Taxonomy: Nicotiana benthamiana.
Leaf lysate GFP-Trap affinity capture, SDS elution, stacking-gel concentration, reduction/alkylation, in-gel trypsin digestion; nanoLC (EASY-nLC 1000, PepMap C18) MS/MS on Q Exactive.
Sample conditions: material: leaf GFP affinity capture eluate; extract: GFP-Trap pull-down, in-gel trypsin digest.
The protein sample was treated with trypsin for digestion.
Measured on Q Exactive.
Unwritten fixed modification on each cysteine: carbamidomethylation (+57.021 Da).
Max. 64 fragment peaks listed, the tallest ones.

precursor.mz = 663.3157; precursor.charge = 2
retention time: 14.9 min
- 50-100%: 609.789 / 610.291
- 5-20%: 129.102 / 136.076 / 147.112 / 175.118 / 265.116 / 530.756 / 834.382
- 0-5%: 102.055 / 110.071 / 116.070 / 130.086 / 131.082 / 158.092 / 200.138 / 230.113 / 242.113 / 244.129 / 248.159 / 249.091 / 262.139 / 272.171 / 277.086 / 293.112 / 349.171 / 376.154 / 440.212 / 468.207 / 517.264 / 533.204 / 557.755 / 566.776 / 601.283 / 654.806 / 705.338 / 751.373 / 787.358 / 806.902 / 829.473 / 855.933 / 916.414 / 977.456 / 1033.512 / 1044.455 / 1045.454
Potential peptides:
1) YEAKEENLSDK [90%]
PTMs: none
Elemental formula: C56H88N14O23
Mass error: +1.6 ppm
Share of listed intensity explained: 19%
Bonds covered: 6 of 10
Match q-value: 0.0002
Stretches of unproven order: Y1-E2, A3-K4, E6-L8
Interpreted peaks: 102.055 = imm. E; 129.102 = y1-H2O; 130.086 = y1-NH3; 136.076 = imm. Y; 147.112 = y1; 244.129 = y2-H2O; 262.139 = y2; 265.116 = a2; 293.112 = b2; 349.171 = y3; 517.264 = y9²⁺; 654.806 = precursor-NH3²⁺; 705.338 = y6; 834.382 = y7; 977.456 = b8; 1033.512 = y9